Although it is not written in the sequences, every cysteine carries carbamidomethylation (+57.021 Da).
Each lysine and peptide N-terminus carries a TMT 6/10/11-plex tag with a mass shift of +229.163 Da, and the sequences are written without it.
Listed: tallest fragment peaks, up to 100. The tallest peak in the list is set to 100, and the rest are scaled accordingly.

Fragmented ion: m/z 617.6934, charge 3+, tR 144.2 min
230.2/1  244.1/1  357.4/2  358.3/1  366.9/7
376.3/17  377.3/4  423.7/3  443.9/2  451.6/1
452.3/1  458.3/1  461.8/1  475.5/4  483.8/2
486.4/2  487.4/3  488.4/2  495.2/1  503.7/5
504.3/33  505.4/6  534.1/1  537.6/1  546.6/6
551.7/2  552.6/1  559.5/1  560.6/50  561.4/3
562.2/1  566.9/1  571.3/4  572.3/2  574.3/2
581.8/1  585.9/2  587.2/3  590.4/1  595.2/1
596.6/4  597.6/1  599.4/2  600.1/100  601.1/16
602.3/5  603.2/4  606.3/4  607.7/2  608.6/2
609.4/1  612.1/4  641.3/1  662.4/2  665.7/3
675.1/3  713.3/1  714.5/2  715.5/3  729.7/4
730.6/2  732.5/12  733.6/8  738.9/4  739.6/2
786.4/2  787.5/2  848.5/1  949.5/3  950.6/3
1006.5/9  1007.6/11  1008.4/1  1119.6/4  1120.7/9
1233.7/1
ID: EVIGTGYGILDQK
Assignment confidence: almost certain, 99%
Modified residues: only the fixed ones
Peaks accounted for: 366.9: y4^2, 376.3: y1, 377.3: y1+i, 487.4: y2-NH3, 504.3: y2, 505.4: y2+i, 560.6: b9^2, 571.3: b3, 602.3: y3-NH3, 714.5: y4-H2O, 715.5: y4-NH3, 732.5: y4, 786.4: b6, 949.5: b7, 1006.5: b8, 1119.6: b9

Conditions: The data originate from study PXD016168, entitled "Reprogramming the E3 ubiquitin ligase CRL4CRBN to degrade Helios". The sample under study is from Homo sapiens. Conditions of this sample: run type: fraction series; strain: Jurkat; material: cells; health: T-cell acute lymphoblastic leukemia cell line; time: 4 hours; tmt channels: vehicle (DMSO) x3, ALV1 1 µM, ALV2 1 µM; fraction: 13. Proteolytic enzyme: trypsin. Mass spectrometer: Orbitrap Fusion Lumos. Fragmentation method: CID. Low-resolution MS/MS; allow 0.5 m/z on fragment masses.